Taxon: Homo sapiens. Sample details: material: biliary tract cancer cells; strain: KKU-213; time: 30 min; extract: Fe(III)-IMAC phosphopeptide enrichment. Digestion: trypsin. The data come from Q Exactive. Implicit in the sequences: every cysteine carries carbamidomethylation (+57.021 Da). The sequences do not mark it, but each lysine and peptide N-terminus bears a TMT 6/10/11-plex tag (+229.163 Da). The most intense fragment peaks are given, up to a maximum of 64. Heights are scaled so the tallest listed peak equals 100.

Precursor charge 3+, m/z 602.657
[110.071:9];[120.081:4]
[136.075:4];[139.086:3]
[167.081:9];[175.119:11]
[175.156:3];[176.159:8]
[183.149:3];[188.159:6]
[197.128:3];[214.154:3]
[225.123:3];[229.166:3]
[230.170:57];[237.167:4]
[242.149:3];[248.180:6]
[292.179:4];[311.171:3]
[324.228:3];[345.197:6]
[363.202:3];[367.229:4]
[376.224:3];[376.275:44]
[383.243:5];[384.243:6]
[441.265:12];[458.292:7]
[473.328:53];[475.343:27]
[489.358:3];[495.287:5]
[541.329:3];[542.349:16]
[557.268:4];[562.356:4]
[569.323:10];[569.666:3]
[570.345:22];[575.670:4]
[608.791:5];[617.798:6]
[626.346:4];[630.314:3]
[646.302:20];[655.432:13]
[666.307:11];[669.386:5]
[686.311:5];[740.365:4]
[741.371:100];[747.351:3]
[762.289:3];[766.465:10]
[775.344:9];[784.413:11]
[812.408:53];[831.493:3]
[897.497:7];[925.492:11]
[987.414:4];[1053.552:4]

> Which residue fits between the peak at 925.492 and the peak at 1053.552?
Gap of 128.060 observed, consistent with residue mass 128.059 for glutamine (Q).

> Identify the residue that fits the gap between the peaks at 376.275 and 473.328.
A gap of 97.053 fits proline (P), residue mass 97.053.

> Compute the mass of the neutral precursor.
First m/z − 1.00728, then × 3: 1804.949 Da.

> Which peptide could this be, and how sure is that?
#1 PGGQGDAIQLS[+79.9663]PK (prob. 99%)

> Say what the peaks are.
214.154 IQ-CO internal, 230.170 cleaved tag, 237.167 y2(2+), 242.149 IQ internal, 376.275 y1, 384.243 b2, 441.265 b3, 473.328 y2, 541.329 a4, 542.349 y3-H3PO4, 569.323 b4, 626.346 b5, 655.432 y4-H3PO4, 741.371 b6, 784.413 a7, 812.408 b7, 897.497 a8, 925.492 b8, 1053.552 b9